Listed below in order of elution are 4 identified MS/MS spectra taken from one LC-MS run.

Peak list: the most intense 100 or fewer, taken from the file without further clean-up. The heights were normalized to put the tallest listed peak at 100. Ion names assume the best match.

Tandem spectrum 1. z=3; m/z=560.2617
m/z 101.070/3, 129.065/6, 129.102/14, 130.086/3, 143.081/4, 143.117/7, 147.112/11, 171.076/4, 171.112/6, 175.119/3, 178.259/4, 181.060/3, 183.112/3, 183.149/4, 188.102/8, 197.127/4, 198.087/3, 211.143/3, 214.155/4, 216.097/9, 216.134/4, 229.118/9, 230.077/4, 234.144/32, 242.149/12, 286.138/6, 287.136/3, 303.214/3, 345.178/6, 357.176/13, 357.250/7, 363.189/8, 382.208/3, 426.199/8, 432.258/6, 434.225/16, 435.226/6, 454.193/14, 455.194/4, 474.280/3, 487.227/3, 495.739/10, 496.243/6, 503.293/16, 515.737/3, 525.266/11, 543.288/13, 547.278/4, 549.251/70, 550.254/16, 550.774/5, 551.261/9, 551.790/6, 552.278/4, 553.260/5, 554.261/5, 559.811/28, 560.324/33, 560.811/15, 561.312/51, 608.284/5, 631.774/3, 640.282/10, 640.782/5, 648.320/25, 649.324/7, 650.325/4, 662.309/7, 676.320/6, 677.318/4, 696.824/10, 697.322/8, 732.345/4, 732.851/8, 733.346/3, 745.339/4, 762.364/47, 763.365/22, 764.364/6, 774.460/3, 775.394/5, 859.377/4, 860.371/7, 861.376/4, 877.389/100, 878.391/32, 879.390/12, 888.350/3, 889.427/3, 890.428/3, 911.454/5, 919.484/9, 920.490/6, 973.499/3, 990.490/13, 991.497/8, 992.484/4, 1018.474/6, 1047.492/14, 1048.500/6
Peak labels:
y1-H2O 129.102
y1 147.112
y10^2 640.282
y11^2 696.824
b2 216.097
y11^2 iso1 697.322
a2 188.102
y5 662.309
y3 432.258
y8 1018.474
y6 775.394
y10-CH4SO^2 608.284
y10^2 iso1 640.782
y12^2 732.345
y4 547.278
b4-H2O 382.208
y1-NH3 130.086
y2 303.214
y7 889.427
b3 287.136
b2-H2O 198.087
y7 iso1 890.428
y10-NH3^2 631.774
Rank 1: NTALNM[+15.9949]ENLDDERK
Conf.: 0.90
Calculated mass: 1677.7628 Da | Precursor error: +0.3 ppm | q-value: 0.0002 | Neutral mass: 1677.763 Da | Residues the ladder does not order: N1-T2, N5-M6
Probably mixed in: AGLDNVDAESK [z=2] - b2 129.065, y2 234.144, b3 242.149, b4 357.176, y3 363.189, y4 434.225, y5 549.251, y6 648.320, y7 762.364, y8 877.389, y10 1047.492

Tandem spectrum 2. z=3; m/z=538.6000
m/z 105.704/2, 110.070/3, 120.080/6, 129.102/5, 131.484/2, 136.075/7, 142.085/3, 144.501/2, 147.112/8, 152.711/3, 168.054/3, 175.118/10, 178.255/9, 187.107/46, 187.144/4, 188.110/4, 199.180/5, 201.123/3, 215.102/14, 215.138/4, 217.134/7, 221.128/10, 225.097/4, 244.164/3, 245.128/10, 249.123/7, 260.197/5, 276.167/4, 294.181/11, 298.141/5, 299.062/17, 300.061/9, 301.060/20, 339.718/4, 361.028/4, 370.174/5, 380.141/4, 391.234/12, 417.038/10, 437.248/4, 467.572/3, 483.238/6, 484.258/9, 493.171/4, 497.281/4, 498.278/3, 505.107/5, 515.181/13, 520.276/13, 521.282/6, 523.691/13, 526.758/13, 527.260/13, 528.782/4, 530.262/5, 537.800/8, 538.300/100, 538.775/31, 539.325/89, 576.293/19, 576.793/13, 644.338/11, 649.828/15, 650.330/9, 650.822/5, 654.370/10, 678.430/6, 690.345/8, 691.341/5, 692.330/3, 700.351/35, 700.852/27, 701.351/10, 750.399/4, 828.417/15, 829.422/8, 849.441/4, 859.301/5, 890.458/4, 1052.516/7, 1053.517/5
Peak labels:
a2 187.107
y12^2 700.351
y12^2 iso1 700.852
y10^2 576.293
y7 828.417
y11^2 649.828
b2 215.102
y9^2 526.758
y9^2 iso1 527.260
y10^2 iso1 576.793
y6 654.370
y1 175.118
y12^2 iso2 701.351
int TF-CO 221.128
y11^2 iso1 650.330
y4 484.258
y7 iso1 829.422
y9 1052.516
int TF 249.123
y8^2 483.238
imm F 120.080
b3-H2O 298.141
y9 iso1 1053.517
int SH 225.097
y2 276.167
a2 iso1 188.110
int VT 201.123
imm H 110.070
Rank 1: DVTFVSHC[+71.0371]GIAHTR
Conf.: 0.90
Neutral mass: 1612.778 Da

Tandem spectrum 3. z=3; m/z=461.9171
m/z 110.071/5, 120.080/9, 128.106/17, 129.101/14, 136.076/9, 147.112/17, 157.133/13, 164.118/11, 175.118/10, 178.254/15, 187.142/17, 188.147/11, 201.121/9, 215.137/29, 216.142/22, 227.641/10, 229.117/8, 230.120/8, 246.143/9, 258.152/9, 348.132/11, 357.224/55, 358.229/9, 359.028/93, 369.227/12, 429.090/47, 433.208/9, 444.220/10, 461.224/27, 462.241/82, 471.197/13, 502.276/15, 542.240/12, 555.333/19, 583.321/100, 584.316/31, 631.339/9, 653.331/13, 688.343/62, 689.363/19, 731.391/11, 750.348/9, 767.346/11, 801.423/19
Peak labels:
b5 583.321
y6 688.343
b3 357.224
y7 801.423
y1 147.112
y4 502.276
y1-H2O 129.101
int GEFH 471.197
b4^2 227.641
y2-NH3 201.121
b2 258.152
b3 iso1 358.229
imm F 120.080
imm H 110.071
Rank 1: RTVPELGEFHAK
Conf.: 0.99
Calculated mass: 1382.7306 Da | Precursor error: -0.8 ppm | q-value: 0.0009 | Neutral mass: 1382.729 Da | Residues the ladder does not order: R1-T2, G7-E8, F9-A11

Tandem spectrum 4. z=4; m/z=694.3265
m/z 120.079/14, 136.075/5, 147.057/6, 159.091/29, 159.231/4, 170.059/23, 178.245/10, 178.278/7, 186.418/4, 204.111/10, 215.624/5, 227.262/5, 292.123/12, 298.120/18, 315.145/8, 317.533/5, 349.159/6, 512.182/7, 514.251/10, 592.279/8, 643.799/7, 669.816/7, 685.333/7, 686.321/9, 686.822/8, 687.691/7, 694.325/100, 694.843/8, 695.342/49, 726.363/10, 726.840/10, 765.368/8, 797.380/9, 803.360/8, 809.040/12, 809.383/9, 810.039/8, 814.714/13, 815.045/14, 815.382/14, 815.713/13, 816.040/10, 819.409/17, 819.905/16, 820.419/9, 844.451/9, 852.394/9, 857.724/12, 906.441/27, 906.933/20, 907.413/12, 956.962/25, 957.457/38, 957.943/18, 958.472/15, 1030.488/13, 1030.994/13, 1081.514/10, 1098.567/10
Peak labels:
precursor^4 694.325
y16^2 iso1 957.457
imm W 159.091
y15^2 906.441
y16^2 956.962
b2-NH3 298.120
y14^2 819.409
y14^2 iso1 819.905
imm F 120.079
y17^2 1030.488
y17^2 iso1 1030.994
y12^2 726.363
b2 315.145
y10-H2O^2 592.279
y6 765.368
y11^2 669.816
Rank 1: WQQGNTFTC[+71.0371]SVLHEGLHNHHTEK
Conf.: 0.90
Neutral mass: 2773.277 Da

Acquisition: Yeast (Saccharomyces cerevisiae) strains expressing HA-tagged Tom40 or a Tom40-18 variant were compared with a pdr5-deletion strain carrying the empty p426-ADH vector, four replicates each. The design likely probes proteins associated with the mitochondrial outer membrane translocase Tom40. The sample: organism: Saccharomyces cerevisiae. For digestion, trypsin was used. The technique used to fragment the peptides was HCD.